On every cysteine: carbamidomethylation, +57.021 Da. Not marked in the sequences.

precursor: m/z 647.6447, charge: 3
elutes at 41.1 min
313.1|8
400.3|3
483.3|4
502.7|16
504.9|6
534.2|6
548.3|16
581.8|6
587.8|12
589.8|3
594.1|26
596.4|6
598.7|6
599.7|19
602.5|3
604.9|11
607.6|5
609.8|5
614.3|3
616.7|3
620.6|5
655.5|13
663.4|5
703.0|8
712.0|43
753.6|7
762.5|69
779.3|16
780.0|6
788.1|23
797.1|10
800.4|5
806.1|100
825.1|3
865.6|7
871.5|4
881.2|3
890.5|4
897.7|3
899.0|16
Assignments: 534.2 = y4 | 663.4 = y5 | 800.4 = y6 | 871.5 = y7 | 504.9 = y8 2+ | 548.3 = y9 2+ | 604.9 = y10 2+ | 655.5 = y11 2+ | 712.0 = y12 2+ | 762.5 = y13 2+ | 806.1 = y14 2+ | 899.0 = y15 2+ | 703.0 = y12-H2O 2+ | 797.1 = y14-H2O 2+ | 313.1 = b3-H2O | 614.3 = b6-H2O
Sequence: GSWSTLTLSHAHEVCQK, 99%
Modified residues: only the fixed ones
Molecular formula: C83H129N25O27S
Error: -4.5 ppm
Matched intensity: 62%
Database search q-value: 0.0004
Residues the ladder does not order: G1-S2, V14-K17

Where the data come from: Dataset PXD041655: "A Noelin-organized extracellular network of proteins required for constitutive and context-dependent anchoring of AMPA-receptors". Organisms in this study: Mus musculus and Rattus norvegicus. Recorded for this sample: method: Orbitrap Elite, nanoLC-MS/MS, CID top-10, positive; genotype: wild type; treatment: affinity purification with anti-His-tag antibody. The protease here was trypsin. MS2 fragmentation method: CID. Fragments were measured at unit resolution, so match them within 0.5 m/z.